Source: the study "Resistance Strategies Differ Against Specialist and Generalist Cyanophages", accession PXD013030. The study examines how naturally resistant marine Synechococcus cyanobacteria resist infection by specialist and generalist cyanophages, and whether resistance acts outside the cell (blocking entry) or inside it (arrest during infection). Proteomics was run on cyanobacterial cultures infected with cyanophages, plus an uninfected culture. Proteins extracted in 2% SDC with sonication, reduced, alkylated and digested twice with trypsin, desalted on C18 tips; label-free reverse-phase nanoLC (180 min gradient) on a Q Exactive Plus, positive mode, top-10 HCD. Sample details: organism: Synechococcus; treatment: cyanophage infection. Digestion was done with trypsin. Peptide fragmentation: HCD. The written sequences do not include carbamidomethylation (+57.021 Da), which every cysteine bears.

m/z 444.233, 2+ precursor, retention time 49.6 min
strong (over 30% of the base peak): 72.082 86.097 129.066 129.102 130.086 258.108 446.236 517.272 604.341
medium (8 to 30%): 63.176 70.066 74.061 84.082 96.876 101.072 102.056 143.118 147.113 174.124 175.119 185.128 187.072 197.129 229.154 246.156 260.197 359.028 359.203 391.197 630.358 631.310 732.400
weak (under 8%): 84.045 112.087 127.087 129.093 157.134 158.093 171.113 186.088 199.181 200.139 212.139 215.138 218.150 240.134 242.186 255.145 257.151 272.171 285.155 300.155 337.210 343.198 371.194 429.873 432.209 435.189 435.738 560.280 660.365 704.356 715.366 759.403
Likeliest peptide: AGQ(+0.98)IASSPR 99%
Modifications: deamidation on Q3 | Formula: C36H62N12O14 | Monoisotopic mass: 886.4508 Da | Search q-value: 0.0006 | Residues whose order the peaks leave open: A1-G2
Labelled peaks:
| m/z | ion |
|---|---|
| 70.066 | imm P |
| 86.097 | imm L/I |
| 101.072 | a2 |
| 112.087 | imm R-NH3 |
| 129.066 | b2 |
| 158.093 | y1-NH3 |
| 175.119 | y1 |
| 255.145 | y2-NH3 |
| 258.108 | b3 |
| 272.171 | y2 |
| 300.155 | internal GQ(+0.98)I |
| 343.198 | a4 |
| 359.203 | y3 |
| 371.194 | b4 |
| 446.236 | y4 |
| 517.272 | y5 |
| 630.358 | y6 |
| 759.403 | y7 |